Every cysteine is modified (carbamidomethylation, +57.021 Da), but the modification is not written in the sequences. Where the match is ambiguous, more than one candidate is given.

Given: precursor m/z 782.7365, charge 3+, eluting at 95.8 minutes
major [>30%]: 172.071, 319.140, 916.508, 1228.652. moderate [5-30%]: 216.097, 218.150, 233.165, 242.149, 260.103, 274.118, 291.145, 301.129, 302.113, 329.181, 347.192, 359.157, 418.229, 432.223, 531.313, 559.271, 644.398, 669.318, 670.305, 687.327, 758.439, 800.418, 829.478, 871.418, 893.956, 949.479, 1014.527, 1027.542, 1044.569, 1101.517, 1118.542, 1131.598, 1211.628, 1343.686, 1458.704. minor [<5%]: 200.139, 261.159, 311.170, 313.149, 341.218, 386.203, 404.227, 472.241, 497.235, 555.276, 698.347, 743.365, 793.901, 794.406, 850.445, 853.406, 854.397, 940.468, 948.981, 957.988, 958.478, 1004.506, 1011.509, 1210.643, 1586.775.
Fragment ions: 218.150 = y2 +AK | 347.192 = y3 +E | 418.229 = y4 +A | 531.313 = y5 +L | 644.398 = y6 +L | 758.439 = y7 +N | 829.478 = y8 +A | 916.508 = y9 +S | 1044.569 = y10 +Q | 1131.598 = y11 +S | 1228.652 = y12 +P | 1343.686 = y13 +D | 1458.704 = y14 +D | 793.901 = y15^2 +K | 850.445 = y16^2 +L | 893.956 = y17^2 +S | 957.988 = y18^2 +Q | 1014.527 = y19^2 +I | 172.071 = b2 +NG | 319.140 = b3 +F | 432.223 = b4 +I | 1118.542 = b10 | 200.139 = y2-18 | 329.181 = y3-18 | 1027.542 = y10-17 | 1210.643 = y12-18 | 1211.628 = y12-17 | 948.981 = y18-18^2 | 949.479 = y18-17^2 | 301.129 = b3-18 | 302.113 = b3-17 | 743.365 = b7-17 | 1101.517 = b10-17 | 291.145 = a3 | 404.227 = a4 | 216.097 = internal-QS | 233.165 = internal-FI-28 | 242.149 = internal-IQ | 261.159 = internal-FI | 313.149 = internal-PSQ | 341.218 = internal-NLL | 359.157 = internal-KDD | 386.203 = internal-SANL | 472.241 = internal-LKDD | 794.406 = y15^2 iso1
Proposed sequence: NGFIQSLKDDPSQSANLLAEAK
Match confidence: firm
Runners-up: none in contention
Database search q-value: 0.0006
Precursor neutral mass: 2345.188 Da
Order taken from the database: N1-G2, A21-K22

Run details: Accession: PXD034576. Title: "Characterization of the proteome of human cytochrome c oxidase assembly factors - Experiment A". The sample was obtained from Homo sapiens. Experimental condition: strain: HEK293T; material: cultured kidney cells. Digested with trypsin. The experiment used LTQ Orbitrap as its mass spectrometer.